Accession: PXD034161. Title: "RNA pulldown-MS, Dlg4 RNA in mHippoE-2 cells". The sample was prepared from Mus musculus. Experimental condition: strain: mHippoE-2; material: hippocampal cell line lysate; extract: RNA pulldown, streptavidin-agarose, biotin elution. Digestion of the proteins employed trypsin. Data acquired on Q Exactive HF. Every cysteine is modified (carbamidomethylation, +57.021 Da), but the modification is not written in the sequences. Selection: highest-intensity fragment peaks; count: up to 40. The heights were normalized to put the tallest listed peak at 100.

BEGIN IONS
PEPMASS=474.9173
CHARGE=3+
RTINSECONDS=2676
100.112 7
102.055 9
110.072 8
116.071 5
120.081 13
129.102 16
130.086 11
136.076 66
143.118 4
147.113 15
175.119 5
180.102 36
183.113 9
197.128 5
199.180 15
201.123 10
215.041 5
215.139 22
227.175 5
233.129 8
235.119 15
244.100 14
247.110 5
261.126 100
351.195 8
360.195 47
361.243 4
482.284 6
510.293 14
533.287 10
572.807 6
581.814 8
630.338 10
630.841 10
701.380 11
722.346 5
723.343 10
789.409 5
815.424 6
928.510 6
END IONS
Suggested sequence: YPPHLNPQDTLK
Conf.: 0.99
Calculated monoisotopic mass: 1421.7303 Da
Error: -0.2 ppm
Backbone bonds with an ion: 8 of 11
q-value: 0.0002
Residues the ladder does not order: P7-D9, T10-L11
Fragment ions: 110.072 -> imm H, 129.102 -> y1-H2O, 130.086 -> y1-NH3, 136.076 -> imm Y, 147.113 -> y1, 197.128 -> internal-TL-H2O, 215.139 -> internal-TL, 233.129 -> a2, 235.119 -> internal-PH, 261.126 -> b2, 351.195 -> y6²⁺, 361.243 -> y3, 533.287 -> y9²⁺, 572.807 -> y10-H2O²⁺, 581.814 -> y10²⁺, 630.338 -> y11²⁺, 630.841 -> y11²⁺ iso1, 701.380 -> y6, 815.424 -> y7, 928.510 -> y8